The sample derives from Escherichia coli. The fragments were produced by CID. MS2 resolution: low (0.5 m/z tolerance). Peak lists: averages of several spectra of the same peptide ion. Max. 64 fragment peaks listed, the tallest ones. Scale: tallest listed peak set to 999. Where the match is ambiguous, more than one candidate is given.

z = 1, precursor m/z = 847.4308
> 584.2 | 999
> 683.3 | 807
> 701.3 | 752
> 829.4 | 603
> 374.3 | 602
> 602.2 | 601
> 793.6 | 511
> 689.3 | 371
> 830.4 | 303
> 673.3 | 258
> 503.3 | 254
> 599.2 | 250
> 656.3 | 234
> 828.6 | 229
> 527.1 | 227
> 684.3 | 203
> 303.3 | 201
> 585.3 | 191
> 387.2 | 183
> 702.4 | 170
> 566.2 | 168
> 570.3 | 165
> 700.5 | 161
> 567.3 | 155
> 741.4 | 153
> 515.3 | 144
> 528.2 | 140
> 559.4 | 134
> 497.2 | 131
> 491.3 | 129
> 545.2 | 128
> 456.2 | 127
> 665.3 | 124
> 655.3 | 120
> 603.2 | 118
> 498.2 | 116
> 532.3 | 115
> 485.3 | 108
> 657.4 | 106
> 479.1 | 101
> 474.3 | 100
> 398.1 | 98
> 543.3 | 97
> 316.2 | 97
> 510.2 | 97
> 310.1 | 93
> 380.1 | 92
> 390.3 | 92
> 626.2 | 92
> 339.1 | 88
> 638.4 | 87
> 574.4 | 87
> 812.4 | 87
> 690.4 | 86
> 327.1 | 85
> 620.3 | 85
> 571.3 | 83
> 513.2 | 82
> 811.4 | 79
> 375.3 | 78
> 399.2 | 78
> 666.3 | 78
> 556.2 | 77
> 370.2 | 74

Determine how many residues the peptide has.
It contains 8 residues.

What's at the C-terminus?
K (lysine).

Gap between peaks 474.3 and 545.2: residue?
A gap of 70.9 fits alanine (A), residue mass 71.0.

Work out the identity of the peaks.
- y4, 374.3
- y5 +E, 503.3
- y6 +W, 689.3
- b4, 474.3
- b5 +A, 545.2
- b6 +G, 602.2
- b7 +V, 701.3
- y5-H2O, 485.3
- b4-H2O, 456.2
- b6-H2O, 584.2
- b7-H2O, 683.3
- a7, 673.3
- prec-H2O, 829.4
- y4 isotope, 375.3
- b6-H2O isotope, 585.3
- b6 isotope, 603.2
- b7-H2O isotope, 684.3
- y6 isotope, 690.4
- b7 isotope, 702.4

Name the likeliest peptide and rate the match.
SAWEAGVK
Confidence: firm

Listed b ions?
b4, b5, b6 and b7.

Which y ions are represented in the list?
y4, y5 and y6.

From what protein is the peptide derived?
Ancillary SecYEG translocon subunit (yfgM, P76576), residues 179 to 186.